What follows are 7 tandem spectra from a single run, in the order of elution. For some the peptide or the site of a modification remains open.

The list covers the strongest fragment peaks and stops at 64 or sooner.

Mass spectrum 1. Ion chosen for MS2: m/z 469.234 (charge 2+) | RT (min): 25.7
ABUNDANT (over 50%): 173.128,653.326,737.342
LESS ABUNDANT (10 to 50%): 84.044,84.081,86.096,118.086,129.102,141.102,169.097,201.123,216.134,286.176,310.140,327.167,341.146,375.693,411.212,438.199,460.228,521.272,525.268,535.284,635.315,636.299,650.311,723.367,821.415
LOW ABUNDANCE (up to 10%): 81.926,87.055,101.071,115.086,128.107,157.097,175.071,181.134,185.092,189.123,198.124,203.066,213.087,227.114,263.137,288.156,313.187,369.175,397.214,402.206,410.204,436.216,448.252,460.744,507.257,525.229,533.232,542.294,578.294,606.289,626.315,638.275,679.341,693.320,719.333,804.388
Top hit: SLSDSSRSV
Probability correct: 99%
Not ruled out: n/a
Interpreted peaks: y1 118.086; y4 448.252; y5 535.284; y6 650.311; y7 737.342; y7^2+ 369.175; b2 201.123; b3 288.156; y7-18 719.333; a2 173.128; p-18^2+ 460.228; Imm-L/I 86.096
Probably co-isolated: KSPPDQPAV/2 at m/z 469.75, with y2 189.123; b2 216.134; y3 286.176; b3 313.187; b5 525.268; y6 626.315; b6 653.326; y7 723.367; b8 821.415

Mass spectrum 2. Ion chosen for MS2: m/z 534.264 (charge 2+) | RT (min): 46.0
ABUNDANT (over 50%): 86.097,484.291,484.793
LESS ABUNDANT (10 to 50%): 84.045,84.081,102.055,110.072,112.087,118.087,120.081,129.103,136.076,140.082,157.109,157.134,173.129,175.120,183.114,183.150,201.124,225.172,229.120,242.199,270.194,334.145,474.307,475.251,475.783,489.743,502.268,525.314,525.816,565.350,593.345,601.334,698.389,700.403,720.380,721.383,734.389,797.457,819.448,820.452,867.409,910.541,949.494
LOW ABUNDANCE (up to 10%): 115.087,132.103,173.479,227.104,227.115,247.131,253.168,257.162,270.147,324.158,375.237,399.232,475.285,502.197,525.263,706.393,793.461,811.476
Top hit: SLFRTEPM[Oxidation]A
Probability correct: 90%
Not ruled out: n/a
Interpreted peaks: y3 334.145; y7 867.409; b2 201.124; b6 734.389; b8^2+ 489.743; y3-64 270.147; b2-18 183.114; a2 173.129; a6 706.393; p-64^2+ 502.268; p-18^2+ 525.263; Imm-E-18 84.045; Imm-L/I 86.097; Imm-E 102.055; Imm-R-17 112.087; Imm-F 120.081
Probably co-isolated: RLPPELSRV/2 at m/z 533.82, with y1 118.087; b2 270.194; y4 474.307; b5 593.345; y6 700.403; b7 793.461; y7 797.457; y8 910.541

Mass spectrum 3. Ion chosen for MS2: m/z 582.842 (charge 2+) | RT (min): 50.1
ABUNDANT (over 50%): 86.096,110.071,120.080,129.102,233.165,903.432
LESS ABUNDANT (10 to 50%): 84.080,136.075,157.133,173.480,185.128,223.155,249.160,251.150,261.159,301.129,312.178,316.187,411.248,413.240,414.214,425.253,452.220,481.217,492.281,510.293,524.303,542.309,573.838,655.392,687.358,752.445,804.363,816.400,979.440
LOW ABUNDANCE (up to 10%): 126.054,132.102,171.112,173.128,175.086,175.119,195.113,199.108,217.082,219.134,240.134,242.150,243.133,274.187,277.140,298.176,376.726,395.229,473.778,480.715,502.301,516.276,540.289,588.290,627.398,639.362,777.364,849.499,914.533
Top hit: KLYHLPPPTV
Probability correct: 99%
Not ruled out: n/a
Interpreted peaks: y2 219.134; y3 316.187; y4 413.240; y5 510.293; b4 542.309; b5 655.392; b6 752.445; b6^2+ 376.726; b7 849.499; b7^2+ 425.253; b8^2+ 473.778; b9^2+ 524.303; y3-18 298.176; y4-18 395.229; y5-18 492.281; a5 627.398; p-18^2+ 573.838; internal-LYH 414.214; Imm-K-17 84.080; Imm-L/I 86.096; Imm-H 110.071; Imm-Y 136.075
Probably co-isolated: FISEFEHRV/2 at m/z 582.30, with b2 261.159; y2 274.187; y3 411.248; y4 540.289; y5 687.358; y6 816.400; y7 903.432

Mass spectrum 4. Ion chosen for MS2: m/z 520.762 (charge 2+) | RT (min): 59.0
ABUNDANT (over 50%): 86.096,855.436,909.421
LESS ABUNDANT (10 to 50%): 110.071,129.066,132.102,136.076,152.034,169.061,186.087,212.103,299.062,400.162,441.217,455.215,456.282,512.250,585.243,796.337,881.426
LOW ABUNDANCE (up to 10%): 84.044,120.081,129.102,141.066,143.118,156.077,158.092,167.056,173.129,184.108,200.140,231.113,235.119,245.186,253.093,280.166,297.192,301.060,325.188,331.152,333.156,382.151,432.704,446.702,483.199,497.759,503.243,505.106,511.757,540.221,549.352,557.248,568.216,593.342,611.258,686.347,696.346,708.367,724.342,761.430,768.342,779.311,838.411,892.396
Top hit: GQFDHPNII
Probability correct: 99%
Not ruled out: n/a
Interpreted peaks: y1 132.102; y2 245.186; y4 456.282; y5 593.342; y6 708.367; y7 855.436; b2 186.087; b3 333.156; b5 585.243; b7 796.337; b8 909.421; b8^2+ 455.215; y7-17 838.411; b2-17 169.061; b5-17 568.216; b7-17 779.311; b8-17 892.396; b8-17^2+ 446.702; a2 158.092; a5 557.248; a7 768.342; a8 881.426; p-18^2+ 511.757; p-17^2+ 512.250; internal-PN-28 184.108; internal-PN 212.103; internal-HP 235.119; internal-DH 253.093; internal-PNI 325.188; internal-FDH 400.162; Imm-Q-17 84.044; Imm-L/I 86.096; Imm-H 110.071; Imm-F 120.081

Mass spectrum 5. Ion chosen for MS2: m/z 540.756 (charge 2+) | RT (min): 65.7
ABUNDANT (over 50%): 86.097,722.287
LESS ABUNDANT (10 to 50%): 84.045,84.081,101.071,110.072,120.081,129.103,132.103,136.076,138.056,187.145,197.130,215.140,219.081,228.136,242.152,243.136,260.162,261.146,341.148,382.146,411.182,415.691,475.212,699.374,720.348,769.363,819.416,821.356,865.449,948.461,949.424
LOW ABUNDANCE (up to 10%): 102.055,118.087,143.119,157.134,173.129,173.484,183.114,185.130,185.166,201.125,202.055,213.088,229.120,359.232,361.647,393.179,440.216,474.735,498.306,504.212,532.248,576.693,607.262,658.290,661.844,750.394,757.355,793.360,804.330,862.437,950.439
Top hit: AM[Oxidation]YPDQVQL
Probability correct: 99%
Not ruled out: n/a
Interpreted peaks: y1 132.103; y2 260.162; y3 359.232; y6 699.374; y7 862.437; b2 219.081; b3 382.146; b6 722.287; b7 821.356; b8 949.424; y2-18 242.152; y2-17 243.136; b6-64 658.290; b7-64 757.355; b7-17 804.330; a7 793.360; p-17^2+ 532.248; internal-PD 213.088; internal-QV 228.136; internal-PDQ 341.148; internal-PDQV 440.216; internal-YPDQ 504.212; Imm-Q-17 84.045; Imm-L/I 86.097; Imm-Q 101.071; Imm-Y 136.076

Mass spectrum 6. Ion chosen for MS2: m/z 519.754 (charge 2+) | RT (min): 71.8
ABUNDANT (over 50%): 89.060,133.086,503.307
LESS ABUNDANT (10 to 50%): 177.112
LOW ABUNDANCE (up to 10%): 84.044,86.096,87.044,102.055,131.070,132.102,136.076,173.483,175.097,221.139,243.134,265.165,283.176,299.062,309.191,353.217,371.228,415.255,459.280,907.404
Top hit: EVISGYEEL
Probability correct: 60%
Not ruled out: n/a
Interpreted peaks: y1 132.102; b8 907.404; y2-18 243.134; a1 102.055; Imm-E-18 84.044; Imm-L/I 86.096; Imm-Y 136.076

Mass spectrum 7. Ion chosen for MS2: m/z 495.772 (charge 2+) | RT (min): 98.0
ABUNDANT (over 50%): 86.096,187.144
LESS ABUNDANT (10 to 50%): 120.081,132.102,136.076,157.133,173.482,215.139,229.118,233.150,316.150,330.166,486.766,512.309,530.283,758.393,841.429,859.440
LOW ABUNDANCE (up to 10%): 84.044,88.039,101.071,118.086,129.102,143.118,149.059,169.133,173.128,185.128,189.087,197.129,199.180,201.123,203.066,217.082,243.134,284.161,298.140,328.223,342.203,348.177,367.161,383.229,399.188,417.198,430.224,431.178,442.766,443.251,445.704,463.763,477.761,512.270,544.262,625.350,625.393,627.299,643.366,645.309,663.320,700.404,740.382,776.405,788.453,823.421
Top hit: TLIDSLDTL
Probability correct: 99%
Not ruled out: n/a
Interpreted peaks: y1 132.102; y2 233.150; y3 348.177; y6 663.320; y7 776.405; b2 215.139; b3 328.223; b4 443.251; b5 530.283; b6 643.366; b7 758.393; b8 859.440; y3-18 330.166; y6-18 645.309; b2-18 197.129; b5-18 512.270; b6-18 625.350; b7-18 740.382; b8-18 841.429; a2 187.144; p-18^2+ 486.766; internal-SL-28 173.128; internal-DT-28 189.087; internal-SL 201.123; internal-DS 203.066; internal-DT 217.082; internal-ID 229.118; internal-IDS-18 298.140; internal-IDS 316.150; internal-LID 342.203; internal-SLDT 417.198; internal-DSLD 431.178; Imm-L/I 86.096; Imm-D 88.039

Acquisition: The sample was prepared from Homo sapiens. Experimental condition: run type: fraction series; strain: SK-N-MC expressing HLA-A*02:01; material: cells; health: Ewing sarcoma; treatment: interferon gamma; dose: 100 IU/mL; time: 24 h; extract: HLA class I peptides (bb7.2 immunoprecipitation); fraction: 9. Digestion: none; peptides measured without protease treatment. Which instrument and fragmentation? Orbitrap Fusion and HCD.